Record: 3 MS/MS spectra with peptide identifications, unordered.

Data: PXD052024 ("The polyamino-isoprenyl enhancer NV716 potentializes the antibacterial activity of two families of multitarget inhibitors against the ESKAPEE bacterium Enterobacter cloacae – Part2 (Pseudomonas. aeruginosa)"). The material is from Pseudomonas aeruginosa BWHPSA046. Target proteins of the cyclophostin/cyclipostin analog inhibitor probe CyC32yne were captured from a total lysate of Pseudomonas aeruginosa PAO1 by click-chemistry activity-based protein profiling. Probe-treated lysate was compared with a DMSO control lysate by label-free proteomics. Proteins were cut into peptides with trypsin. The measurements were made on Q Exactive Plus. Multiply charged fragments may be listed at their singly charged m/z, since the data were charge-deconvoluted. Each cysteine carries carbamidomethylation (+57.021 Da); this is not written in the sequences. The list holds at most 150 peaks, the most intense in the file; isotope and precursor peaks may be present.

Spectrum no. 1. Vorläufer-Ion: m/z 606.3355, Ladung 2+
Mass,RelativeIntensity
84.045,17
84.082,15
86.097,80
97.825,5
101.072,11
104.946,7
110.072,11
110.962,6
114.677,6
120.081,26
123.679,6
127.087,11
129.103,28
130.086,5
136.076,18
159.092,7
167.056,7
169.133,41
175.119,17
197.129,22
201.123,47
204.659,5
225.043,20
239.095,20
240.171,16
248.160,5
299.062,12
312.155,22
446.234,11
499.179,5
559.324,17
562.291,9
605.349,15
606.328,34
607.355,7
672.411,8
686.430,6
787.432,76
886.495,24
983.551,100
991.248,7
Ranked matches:
1. DIPVDILEAAR (confidence 99%)
Annotation:
ion	m/z
y1	175.12
y4	446.23
y5	559.32
y6	672.41
y7	787.43
y8	886.50
y9	983.55
a2	201.12
int. PV-CO	169.13
int. PV	197.13
int. PVD	312.16
imm(E-H2O)	84.05
imm(L/I)	86.10

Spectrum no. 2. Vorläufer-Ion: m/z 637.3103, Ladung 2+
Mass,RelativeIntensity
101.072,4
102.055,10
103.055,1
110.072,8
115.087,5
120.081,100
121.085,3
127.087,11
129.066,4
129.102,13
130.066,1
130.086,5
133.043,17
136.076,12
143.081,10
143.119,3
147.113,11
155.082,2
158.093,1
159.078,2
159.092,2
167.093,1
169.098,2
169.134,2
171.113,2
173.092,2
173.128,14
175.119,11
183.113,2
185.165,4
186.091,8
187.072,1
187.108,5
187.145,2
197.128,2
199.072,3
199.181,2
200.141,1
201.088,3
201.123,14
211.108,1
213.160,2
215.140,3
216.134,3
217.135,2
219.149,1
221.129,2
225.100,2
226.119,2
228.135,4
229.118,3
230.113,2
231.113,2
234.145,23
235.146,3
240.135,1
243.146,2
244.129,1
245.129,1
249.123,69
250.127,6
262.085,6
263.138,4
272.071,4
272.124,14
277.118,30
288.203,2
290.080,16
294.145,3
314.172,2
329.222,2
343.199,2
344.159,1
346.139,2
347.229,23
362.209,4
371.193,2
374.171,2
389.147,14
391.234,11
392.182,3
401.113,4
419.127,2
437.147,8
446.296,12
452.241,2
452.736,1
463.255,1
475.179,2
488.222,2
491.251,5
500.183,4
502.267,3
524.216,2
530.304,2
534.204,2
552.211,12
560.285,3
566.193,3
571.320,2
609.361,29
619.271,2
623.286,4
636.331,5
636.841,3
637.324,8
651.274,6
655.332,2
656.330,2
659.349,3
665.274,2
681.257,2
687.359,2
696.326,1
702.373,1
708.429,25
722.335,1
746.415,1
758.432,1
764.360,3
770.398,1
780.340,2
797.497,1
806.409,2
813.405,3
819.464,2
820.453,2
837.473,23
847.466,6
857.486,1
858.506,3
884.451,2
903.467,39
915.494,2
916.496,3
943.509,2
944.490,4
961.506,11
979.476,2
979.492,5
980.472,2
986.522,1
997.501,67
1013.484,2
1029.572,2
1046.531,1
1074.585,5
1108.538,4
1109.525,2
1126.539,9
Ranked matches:
1. FECEVYVLSK (confidence 99%)
Annotation:
ion	m/z
y1	147.11
y2	234.15
y3	347.23
y4	446.30
y5	609.36
y6	708.43
y7	837.47
y8	997.50
y9	1126.54
b2	277.12
b3	437.15
b4	566.19
y1-H2O	129.10
y1-NH3	130.09
y2-H2O	216.13
y3-H2O	329.22
y7-H2O	819.46
y8-H2O	979.49
y8-NH3	980.47
y9-H2O	1108.54
y9-NH3	1109.53
a2	249.12
int. LS-CO	173.13
int. LS-H2O	183.11
int. VL-CO	185.17
int. LS	201.12
int. EV-H2O	211.11
int. VL	213.16
int. EV	229.12
int. VY-CO	235.15
int. EC-CO	262.09
int. VY	263.14
int. EC-H2O	272.07
int. EC	290.08
int. VYV	362.21
int. EVY-H2O	374.17
int. CEV	389.15
int. EVY	392.18
int. YVLS	463.26
int. EVYV	491.25
int. CEVY	552.21
imm(E)	102.06
imm(F)	120.08
imm(C(cam))	133.04
imm(Y)	136.08
imm(F) M+1	121.09
a2 M+1	250.13

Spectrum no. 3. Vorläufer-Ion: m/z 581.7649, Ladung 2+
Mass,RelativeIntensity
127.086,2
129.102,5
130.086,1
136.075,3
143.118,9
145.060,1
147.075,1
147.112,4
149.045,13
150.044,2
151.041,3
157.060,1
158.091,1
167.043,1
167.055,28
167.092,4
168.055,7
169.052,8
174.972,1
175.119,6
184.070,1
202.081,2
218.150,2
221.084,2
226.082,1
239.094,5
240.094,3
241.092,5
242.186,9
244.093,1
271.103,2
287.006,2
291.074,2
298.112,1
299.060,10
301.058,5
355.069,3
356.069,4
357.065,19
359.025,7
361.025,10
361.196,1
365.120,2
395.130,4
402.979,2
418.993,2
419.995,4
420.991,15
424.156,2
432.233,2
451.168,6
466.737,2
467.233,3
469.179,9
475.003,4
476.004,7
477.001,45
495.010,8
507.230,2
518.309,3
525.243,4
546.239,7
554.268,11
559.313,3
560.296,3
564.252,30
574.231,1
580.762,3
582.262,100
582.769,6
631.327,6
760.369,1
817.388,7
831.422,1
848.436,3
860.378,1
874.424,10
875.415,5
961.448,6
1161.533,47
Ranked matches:
1. GGSSGGEAQAWR (confidence 90%)
Annotation:
ion	m/z
y1	175.12
y2	361.20
y3	432.23
y4	560.30
y5	631.33
y6	760.37
y7	817.39
y8	874.42
y9	961.45
b3	202.08
y1-NH3	158.09
b3-H2O	184.07
b4-H2O	271.10